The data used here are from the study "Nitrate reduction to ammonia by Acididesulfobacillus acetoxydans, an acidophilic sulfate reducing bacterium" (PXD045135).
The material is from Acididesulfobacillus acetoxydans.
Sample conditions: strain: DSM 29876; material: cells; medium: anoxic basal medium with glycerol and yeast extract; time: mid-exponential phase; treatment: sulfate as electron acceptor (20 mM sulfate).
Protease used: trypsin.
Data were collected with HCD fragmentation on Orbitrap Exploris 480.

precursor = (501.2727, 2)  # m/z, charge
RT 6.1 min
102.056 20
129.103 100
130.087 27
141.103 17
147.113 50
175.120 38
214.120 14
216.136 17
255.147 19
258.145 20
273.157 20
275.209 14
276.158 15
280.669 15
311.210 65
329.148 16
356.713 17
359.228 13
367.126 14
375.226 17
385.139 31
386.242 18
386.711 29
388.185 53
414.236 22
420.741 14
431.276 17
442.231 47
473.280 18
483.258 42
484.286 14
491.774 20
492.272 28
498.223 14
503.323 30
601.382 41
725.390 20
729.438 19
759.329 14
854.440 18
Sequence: [+42.0106]-TEQGIKQR, probability 0.75
Observed mass: 1000.531 Da
What each peak is: y1+ 175.120; y3+ 431.276; y5+ 601.382; y6+ 729.438; y6-NH3++ 356.713; y7-H2O++ 420.741; precursor-H2O++ 492.272; E immonium 102.056